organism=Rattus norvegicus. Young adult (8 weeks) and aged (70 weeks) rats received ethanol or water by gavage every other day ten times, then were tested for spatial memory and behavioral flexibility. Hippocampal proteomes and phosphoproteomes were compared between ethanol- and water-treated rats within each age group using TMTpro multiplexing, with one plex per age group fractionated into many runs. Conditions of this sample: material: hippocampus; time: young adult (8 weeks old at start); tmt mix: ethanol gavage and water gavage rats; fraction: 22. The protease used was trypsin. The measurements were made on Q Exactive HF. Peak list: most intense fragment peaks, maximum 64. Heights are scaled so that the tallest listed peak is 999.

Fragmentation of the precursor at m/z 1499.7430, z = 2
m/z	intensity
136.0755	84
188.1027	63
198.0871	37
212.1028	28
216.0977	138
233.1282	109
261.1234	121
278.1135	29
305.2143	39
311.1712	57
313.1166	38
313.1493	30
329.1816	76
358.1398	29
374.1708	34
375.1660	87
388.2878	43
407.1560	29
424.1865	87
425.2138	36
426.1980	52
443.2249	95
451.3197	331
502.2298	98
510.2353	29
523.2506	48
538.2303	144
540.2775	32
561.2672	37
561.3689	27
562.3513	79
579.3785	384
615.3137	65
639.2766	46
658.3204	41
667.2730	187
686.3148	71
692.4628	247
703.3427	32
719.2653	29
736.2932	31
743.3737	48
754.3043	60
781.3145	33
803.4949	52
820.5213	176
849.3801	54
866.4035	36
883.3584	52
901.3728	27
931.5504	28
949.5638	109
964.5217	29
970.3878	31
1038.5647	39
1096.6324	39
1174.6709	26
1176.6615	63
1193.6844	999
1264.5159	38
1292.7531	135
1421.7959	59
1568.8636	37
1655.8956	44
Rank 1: NTLNPYYNESFSFEVPFEQIQK[+304.2071] (confident)
Mods: a TMTpro tag on K22
Theoretical neutral mass: 2997.4721 Da
Bonds covered: 17 of 21
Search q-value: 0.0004
Taxon: Rattus norvegicus
Neutral mass: 2997.471 Da
Order not fixed by the main ion series: N1-T2, N8-F11
Interpreted peaks: 136.0755: Y immonium | 188.1027: a2 | 198.0871: b2-H2O | 212.1028: internal NP | 216.0977: b2 | 233.1282: internal PY-CO | 261.1234: internal PY | 278.1135: internal YN | 305.2143: whole tag | 311.1712: b3-H2O | 329.1816: b3 | 374.1708: internal PFE | 375.1660: internal NPY | 407.1560: internal YNE | 424.1865: internal PYY | 425.2138: b4-H2O | 426.1980: b4-NH3 | 443.2249: b4 | 451.3197: y1 | 502.2298: internal PFEQ | 523.2506: b5-NH3 | 538.2303: internal NPYY | 540.2775: b5 | 561.3689: y2-H2O | 562.3513: y2-NH3 | 579.3785: y2 | 615.3137: internal PFEQI | 667.2730: internal PYYNE | 686.3148: b6-NH3 | 692.4628: y3 | 703.3427: b6 | 743.3737: internal PFEQIQ | 754.3043: internal PYYNES | 803.4949: y4-NH3 | 820.5213: y4 | 849.3801: b7-NH3 | 866.4035: b7 | 931.5504: y5-H2O | 949.5638: y5 | 1096.6324: y6 | 1176.6615: y7-NH3 | 1193.6844: y7 | 1292.7531: y8 | 1421.7959: y9 | 1568.8636: y10 | 1655.8956: y11